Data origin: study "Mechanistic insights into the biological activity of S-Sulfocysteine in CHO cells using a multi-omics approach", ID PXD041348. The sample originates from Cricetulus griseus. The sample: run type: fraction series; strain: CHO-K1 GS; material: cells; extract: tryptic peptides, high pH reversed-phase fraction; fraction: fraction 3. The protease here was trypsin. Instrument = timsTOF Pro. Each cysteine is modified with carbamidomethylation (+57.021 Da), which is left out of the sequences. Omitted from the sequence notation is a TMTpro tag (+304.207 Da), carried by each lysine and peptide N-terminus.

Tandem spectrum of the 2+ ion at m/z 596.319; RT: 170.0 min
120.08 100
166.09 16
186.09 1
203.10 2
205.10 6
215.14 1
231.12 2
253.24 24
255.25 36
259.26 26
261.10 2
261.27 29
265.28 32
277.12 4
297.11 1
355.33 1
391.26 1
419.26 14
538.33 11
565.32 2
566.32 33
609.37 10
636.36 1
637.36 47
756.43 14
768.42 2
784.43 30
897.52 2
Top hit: NFAFLEF
P(correct): 99%
PTMs: only the fixed ones
Theoretical neutral mass: 1190.6297 Da
Intensity explained: 63%
Backbone bonds with an ion: 6 of 6
Residues the ladder does not order: none
Interpreted peaks:
120.08 100 imm. F
166.09 16 y1
186.09 1 unknown
203.10 2 unknown
205.10 6 unknown
215.14 1 unknown
231.12 2 unknown
253.24 24 unknown
255.25 36 unknown
259.26 26 unknown
261.10 2 unknown
261.27 29 unknown
265.28 32 unknown
277.12 4 y2-H2O
297.11 1 unknown
355.33 1 unknown
391.26 1 a1
419.26 14 b1
538.33 11 a2
565.32 2 unknown
566.32 33 b2
609.37 10 a3
636.36 1 unknown
637.36 47 b3
756.43 14 a4
768.42 2 unknown
784.43 30 b4
897.52 2 b5